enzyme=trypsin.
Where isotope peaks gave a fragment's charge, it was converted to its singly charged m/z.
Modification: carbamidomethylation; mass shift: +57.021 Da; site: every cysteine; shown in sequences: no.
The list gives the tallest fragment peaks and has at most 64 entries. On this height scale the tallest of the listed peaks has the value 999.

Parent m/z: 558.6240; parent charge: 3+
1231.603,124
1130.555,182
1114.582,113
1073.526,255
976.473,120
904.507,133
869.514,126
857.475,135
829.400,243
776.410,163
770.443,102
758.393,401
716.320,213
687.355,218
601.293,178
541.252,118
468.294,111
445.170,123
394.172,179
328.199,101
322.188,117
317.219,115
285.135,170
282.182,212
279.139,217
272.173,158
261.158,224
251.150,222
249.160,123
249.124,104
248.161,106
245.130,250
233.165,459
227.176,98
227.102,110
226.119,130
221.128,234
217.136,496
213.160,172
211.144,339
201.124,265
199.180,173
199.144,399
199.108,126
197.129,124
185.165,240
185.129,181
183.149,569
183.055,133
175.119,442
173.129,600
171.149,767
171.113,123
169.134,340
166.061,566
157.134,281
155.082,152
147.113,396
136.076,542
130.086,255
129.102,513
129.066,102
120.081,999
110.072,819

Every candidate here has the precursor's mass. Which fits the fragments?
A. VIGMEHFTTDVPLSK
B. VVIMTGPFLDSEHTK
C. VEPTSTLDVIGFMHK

B: VVIMTGPFLDSEHTK.

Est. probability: 0.99
Fragment assignments: 110.072 is H immonium, 120.081 is F immonium, 129.102 is y1-H2O+, 130.086 is y1-NH3+, 147.113 is y1+, 171.149 is a2+, 199.144 is b2+, 248.161 is y2+, 249.124 is y4-NH3++, 601.293 is y5+, 716.320 is y6+, 829.400 is y7+, 976.473 is y8+, 1073.526 is y9+, 1130.555 is y10+, 1231.603 is y11+